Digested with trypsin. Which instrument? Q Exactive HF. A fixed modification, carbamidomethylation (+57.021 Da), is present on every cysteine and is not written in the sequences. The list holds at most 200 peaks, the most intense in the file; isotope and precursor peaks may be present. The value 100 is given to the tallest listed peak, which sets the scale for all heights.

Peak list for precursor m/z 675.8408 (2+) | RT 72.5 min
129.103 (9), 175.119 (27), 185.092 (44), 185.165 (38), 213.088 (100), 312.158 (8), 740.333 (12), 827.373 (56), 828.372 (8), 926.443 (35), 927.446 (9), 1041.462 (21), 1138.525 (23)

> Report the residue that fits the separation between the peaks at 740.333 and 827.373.
The two peaks differ by 87.040; this matches serine (S), residue mass 87.032.

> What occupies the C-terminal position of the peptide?
Arginine (R).

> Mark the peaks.
175.12 y(1); 185.09 PD-CO internal; 185.17 a(2); 213.09 PD internal; 312.16 VPD internal; 740.33 y(6); 827.37 y(7); 828.37 y(7) isotope; 926.44 y(8); 927.45 y(8) isotope; 1041.46 y(9); 1138.53 y(10)

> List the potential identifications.
IVPDVSGMTFER
Confidence: 99%
Not ruled out: none

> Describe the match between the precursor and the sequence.
The calculated m/z equals 675.8397; accordingly, the error equals +1.6 ppm.

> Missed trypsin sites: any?
Count: 0.

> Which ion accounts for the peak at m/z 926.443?
Peak m/z 926.443 -> y(8): the last 8 residues (VSGMTFER), charge 1+.

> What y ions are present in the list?
y1, y6, y7, y8, y9 and y10.